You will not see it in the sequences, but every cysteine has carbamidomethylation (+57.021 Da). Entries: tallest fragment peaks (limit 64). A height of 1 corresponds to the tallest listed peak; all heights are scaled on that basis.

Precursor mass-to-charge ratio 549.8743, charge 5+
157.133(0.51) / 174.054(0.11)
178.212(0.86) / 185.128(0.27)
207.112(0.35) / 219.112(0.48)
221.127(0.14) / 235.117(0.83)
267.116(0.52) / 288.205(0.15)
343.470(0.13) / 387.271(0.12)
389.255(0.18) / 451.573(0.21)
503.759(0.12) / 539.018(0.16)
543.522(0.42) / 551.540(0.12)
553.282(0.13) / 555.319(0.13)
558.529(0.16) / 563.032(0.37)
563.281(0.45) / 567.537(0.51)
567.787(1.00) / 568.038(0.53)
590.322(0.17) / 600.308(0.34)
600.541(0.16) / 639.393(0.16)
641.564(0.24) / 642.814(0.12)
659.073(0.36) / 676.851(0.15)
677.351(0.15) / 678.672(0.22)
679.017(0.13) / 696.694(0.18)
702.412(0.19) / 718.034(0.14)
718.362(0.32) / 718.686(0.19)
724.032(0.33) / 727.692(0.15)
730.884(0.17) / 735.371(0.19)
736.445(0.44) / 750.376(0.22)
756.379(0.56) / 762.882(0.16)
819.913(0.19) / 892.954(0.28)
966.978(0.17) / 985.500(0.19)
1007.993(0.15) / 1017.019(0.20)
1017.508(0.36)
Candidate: LAYMPHTFFIGDHANM(+15.99)FPHLK(+114.04)K (85%)
Mods: oxidation on M16 and a diglycine remnant of ubiquitin on K21
Molecular formula: C128H185N33O31S2
Calculated mass: 2744.3356 Da
Precursor mass error: -0.2 ppm
Explained intensity: 24%
Cleavages seen: 10 of 21
Taxon: Homo sapiens
Neutral mass: 2744.335 Da
Residues the ladder does not order: L1-A2, Y3-M4, T7-F8, F9-I10, G11-D12, H13-F17, H19-L20, K21-K22
Assigned peaks: {"389.255": "y2", "639.393": "y4", "736.445": "y5", "676.851": "y10++", "451.573": "y10+++", "762.882": "y12++", "892.954": "y14++", "1017.019": "y16++", "724.032": "y17+++", "756.379": "y18+++", "185.128": "b2", "1007.993": "y16-H2O++", "157.133": "a2", "677.351": "y10++ M+1"}

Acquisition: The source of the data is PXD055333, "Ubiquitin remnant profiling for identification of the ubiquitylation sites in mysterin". Species sampled: Homo sapiens. Experimental condition: strain: HEK293T; material: cells; genotype: mysterin RZ finger mutant (H4509A) overexpression; extract: K-ε-GG ubiquitin remnant peptide enrichment. Protease: trypsin. MS2 spectra: HCD, acquired on Orbitrap Fusion Lumos.